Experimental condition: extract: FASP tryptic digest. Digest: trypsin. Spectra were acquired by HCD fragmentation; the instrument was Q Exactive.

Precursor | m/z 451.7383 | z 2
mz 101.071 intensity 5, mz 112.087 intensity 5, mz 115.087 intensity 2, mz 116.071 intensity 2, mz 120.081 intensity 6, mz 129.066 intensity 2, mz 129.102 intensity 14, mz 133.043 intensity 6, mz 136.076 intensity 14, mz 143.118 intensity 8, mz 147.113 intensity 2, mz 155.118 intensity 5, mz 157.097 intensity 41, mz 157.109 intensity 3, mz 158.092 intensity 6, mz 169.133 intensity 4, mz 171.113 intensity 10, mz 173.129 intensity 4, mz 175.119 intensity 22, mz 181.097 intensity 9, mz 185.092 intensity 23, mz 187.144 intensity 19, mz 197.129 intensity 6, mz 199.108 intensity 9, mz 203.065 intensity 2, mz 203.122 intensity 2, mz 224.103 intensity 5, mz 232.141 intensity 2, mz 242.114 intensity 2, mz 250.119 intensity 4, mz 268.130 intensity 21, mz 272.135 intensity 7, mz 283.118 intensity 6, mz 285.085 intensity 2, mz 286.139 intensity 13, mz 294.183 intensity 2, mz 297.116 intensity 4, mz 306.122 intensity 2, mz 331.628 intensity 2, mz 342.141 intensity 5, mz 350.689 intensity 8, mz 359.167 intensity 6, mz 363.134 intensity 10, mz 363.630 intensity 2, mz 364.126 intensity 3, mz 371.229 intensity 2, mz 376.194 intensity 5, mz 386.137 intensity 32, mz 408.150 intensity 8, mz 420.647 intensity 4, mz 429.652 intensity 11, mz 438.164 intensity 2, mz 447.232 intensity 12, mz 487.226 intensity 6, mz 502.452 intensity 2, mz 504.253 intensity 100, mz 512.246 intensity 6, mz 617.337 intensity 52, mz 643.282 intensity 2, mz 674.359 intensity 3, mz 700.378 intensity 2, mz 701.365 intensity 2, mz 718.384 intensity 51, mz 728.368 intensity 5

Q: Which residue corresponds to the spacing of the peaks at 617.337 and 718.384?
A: The gap is 101.047, which matches threonine (T), residue mass 101.048.

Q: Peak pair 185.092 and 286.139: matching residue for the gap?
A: Gap 101.047: threonine (T), residue mass 101.048.

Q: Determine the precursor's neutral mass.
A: 901.462 Da = 2 × (m/z − 1.00728).

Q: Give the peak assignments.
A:
y_1 +R	175.119
y_3 +SN	376.194
y_4 +A	447.232
y_5 +G	504.253
y_6 +L	617.337
y_7 +T	718.384
b_2 +SP	185.092
b_3 +T	286.139
y_1-H2O	157.109
y_1-NH3	158.092
y_2-NH3	272.135
y_3-NH3	359.167
y_5-NH3	487.226
y_7-H2O	700.378
y_7-H2O++	350.689
b_3-H2O	268.130
a_2	157.097
int. GA-CO	101.071
int. GA	129.066
int. LG-CO	143.118
int. LG	171.113
int. PT-H2O	181.097
int. PT	199.108
Imm-R-NH3	112.087

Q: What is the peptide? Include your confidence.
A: SPTLGASNR (prob. 99%)

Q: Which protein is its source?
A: Myeloperoxidase (MPO, P05164, Homo sapiens), residues 185 to 193.

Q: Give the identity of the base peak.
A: The ion at m/z 504.253 is y_5, corresponding to the last 5 residues (GASNR), charge 1+.